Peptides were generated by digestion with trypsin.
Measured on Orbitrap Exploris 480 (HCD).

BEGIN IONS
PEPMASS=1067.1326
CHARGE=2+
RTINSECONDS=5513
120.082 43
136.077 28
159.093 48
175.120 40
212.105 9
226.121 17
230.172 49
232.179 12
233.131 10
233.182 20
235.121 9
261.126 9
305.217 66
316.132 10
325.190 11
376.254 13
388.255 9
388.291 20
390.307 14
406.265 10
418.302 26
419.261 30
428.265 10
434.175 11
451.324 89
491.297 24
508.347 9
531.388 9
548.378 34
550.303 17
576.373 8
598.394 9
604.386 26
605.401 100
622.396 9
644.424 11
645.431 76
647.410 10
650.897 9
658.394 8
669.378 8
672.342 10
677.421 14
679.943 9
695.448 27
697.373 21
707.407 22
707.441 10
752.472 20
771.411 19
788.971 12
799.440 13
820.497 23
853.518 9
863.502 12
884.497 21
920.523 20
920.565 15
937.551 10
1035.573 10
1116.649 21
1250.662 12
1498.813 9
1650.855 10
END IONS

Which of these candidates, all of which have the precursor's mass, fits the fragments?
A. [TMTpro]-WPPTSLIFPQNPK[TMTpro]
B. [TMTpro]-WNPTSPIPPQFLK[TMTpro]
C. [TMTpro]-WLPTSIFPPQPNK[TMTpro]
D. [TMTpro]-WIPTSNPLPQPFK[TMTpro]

It is D, [TMTpro]-WIPTSNPLPQPFK[TMTpro]. b and y ion matches: 3 for A, 3 for B, 3 for C and 6 for D.

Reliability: confident, 98%
Fragment annotation: 451.324 y1 | 598.394 y2 | 695.448 y3 | 920.565 y5 | 491.297 b1 | 604.386 b2 | 325.190 internal-NPL | 120.082 imm F | 159.093 imm W | 305.217 intact tag